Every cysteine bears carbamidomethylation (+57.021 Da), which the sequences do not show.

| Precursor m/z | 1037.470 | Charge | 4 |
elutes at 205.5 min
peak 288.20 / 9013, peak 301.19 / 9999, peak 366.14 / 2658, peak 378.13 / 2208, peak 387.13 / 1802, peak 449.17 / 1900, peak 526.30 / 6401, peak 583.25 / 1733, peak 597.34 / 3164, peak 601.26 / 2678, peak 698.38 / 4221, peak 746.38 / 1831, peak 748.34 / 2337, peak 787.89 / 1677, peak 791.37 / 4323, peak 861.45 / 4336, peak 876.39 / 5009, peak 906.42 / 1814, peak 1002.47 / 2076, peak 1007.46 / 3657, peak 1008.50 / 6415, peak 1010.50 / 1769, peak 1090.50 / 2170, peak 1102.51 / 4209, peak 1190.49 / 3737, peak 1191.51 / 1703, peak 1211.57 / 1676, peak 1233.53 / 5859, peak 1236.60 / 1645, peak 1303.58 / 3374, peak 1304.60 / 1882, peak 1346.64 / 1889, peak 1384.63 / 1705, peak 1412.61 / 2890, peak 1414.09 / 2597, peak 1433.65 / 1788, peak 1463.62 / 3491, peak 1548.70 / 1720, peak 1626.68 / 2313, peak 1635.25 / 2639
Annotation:
- y3 +PGK, 301.19
- y5 +PQ, 526.30
- y6 +A, 597.34
- y7 +T, 698.38
- y8 +Y, 861.45
- y9 +F, 1008.50
- y11 +DI, 1236.60
- b7, 746.38
- b8 +C, 906.42
- b9 +T, 1007.46
- b24++, 1303.58
- b11-H2O++, 601.26
ID: GKVTCTVCTPDGSEVDVDVVENEDGTFDIFYTAPQPGK, 90%
Modifications: only the fixed ones | Calculated monoisotopic mass: 4145.8722 Da | Intensity explained: 39% | Source protein: Filamin-A (FLNA, P21333) | Species: Homo sapiens | Neutral mass: 4145.851 Da | Stretches of unproven order: G1-V7, P10-D24, G25-F27, D28-I29, P34-Q35, P36-K38

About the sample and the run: Biological source: Homo sapiens. The sample: material: saphenous vein tissue; clinical group: normal saphenous vein; extract: 4 M guanidine hydrochloride extract. Peptides were produced with trypsin as the protease. The technique used to fragment the peptides was HCD.